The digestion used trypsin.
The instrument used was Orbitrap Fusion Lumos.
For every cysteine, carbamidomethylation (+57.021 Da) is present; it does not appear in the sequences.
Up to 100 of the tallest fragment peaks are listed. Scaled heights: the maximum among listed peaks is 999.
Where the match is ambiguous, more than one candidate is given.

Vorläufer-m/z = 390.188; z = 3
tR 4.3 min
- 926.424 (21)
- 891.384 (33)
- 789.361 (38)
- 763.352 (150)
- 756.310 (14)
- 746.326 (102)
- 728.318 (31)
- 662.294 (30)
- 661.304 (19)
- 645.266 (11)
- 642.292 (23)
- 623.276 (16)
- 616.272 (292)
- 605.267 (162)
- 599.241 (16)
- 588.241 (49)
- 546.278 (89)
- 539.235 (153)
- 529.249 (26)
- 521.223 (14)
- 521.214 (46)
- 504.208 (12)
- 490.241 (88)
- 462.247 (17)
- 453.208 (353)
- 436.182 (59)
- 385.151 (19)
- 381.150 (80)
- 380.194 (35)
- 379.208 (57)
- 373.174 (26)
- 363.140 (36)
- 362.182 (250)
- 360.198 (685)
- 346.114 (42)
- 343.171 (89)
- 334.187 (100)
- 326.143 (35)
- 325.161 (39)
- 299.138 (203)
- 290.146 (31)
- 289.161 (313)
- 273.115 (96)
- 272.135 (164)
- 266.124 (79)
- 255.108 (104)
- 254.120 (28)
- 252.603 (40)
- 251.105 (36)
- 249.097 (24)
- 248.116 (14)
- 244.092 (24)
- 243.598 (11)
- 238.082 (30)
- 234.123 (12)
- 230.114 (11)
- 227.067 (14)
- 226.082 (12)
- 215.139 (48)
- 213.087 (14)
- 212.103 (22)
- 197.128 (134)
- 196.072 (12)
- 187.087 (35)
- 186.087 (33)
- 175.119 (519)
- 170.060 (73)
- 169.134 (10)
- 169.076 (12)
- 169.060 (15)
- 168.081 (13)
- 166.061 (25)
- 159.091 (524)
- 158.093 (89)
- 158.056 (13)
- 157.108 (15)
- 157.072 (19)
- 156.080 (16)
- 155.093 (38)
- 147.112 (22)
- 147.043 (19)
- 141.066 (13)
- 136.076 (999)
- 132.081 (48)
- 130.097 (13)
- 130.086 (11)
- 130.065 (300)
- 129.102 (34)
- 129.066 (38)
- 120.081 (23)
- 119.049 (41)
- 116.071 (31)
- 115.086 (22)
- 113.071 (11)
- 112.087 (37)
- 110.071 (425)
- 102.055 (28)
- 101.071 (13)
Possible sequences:
* EIHQDWANR [0.99]
Elemental formula: C50H73N17O16; Bond coverage: 7 of 8; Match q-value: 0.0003; Observed mass: 1167.542 Da
Ion assignments: 360.198 y3; 159.091 W immonium; 175.119 y1; 110.071 H immonium; 289.161 y2; 362.182 b3-H2O; 272.135 y2-NH3; 605.267 b5-H2O; 343.171 y3-NH3; 158.093 y1-NH3; 546.278 y4; 490.241 b4-H2O; 381.150 int HQD; 266.124 int HQ; 379.208 int IHQ; 215.139 a2; 789.361 y6; 112.087 R-NH3 immonium; 380.194 b3; 186.087 int AN; 102.055 a1; 529.249 y4-NH3; 244.092 int QD; 926.424 y7; 661.304 y5; 623.276 b5; 157.108 y1-H2O; 101.071 Q immonium